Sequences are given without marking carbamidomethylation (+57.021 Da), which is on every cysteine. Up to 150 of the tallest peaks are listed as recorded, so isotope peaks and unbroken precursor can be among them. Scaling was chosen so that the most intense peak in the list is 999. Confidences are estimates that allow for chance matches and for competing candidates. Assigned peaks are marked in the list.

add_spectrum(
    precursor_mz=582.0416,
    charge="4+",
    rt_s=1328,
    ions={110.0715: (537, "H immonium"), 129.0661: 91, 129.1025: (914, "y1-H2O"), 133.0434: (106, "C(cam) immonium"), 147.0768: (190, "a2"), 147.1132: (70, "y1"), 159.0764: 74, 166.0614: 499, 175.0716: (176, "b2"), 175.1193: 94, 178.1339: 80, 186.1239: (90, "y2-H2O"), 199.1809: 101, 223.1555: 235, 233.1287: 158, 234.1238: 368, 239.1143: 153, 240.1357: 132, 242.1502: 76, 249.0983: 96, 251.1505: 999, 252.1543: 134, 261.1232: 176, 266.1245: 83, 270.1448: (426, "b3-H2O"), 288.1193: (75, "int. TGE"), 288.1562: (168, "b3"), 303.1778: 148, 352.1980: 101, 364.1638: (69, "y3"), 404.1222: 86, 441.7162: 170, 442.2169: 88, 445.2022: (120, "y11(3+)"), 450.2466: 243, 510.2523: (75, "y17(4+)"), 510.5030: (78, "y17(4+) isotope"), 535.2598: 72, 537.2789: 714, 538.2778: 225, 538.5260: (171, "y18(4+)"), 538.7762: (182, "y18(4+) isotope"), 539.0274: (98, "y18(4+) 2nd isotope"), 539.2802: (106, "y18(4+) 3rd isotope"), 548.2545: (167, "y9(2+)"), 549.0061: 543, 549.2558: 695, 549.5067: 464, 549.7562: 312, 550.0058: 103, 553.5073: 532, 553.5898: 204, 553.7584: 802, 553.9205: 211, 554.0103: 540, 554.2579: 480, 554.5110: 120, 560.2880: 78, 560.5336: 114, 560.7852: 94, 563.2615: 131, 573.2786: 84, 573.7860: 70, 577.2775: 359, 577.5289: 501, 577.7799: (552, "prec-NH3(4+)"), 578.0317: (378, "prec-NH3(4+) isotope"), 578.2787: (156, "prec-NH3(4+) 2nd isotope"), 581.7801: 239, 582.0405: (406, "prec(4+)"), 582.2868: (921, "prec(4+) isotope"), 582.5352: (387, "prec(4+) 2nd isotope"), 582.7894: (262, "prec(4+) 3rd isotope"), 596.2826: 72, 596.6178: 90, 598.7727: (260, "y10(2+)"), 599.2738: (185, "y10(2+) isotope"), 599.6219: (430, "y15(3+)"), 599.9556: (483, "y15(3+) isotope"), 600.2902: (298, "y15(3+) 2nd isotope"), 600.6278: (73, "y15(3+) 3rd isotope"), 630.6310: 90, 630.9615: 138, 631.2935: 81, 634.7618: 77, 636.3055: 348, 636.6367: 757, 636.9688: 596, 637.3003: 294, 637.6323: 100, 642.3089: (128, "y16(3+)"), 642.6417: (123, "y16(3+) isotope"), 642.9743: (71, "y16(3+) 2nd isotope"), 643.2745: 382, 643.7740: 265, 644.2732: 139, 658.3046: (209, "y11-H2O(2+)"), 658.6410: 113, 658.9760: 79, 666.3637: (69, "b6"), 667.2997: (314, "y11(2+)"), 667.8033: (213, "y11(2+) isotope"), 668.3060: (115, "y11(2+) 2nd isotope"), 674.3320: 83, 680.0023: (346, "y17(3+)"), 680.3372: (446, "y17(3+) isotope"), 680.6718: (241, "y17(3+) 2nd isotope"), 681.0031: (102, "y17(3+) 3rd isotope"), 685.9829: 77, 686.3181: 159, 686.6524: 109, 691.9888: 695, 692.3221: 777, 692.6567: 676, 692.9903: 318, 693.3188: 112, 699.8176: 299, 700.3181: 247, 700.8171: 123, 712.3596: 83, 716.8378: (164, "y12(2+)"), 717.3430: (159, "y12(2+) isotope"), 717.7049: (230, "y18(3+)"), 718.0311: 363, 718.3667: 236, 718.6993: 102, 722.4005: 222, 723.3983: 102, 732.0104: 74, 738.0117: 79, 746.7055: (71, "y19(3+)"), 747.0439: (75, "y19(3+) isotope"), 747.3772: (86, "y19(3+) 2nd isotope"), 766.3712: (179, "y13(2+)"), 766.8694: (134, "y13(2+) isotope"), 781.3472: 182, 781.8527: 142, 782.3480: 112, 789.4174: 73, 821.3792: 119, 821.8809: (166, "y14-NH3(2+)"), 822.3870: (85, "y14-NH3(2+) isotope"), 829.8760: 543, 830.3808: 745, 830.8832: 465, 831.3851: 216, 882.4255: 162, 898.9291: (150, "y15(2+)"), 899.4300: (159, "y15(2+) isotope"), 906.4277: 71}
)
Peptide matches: {"SSLIQHQVVHTGERPYECGK": "high"}
Modified residues: only the fixed ones
Share of listed intensity explained: 35%
Order not fixed by the main ion series: G12-E17, C18-G19

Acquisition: Sample details: run type: standard. Ions fragmented via HCD. Source: synthetic peptides.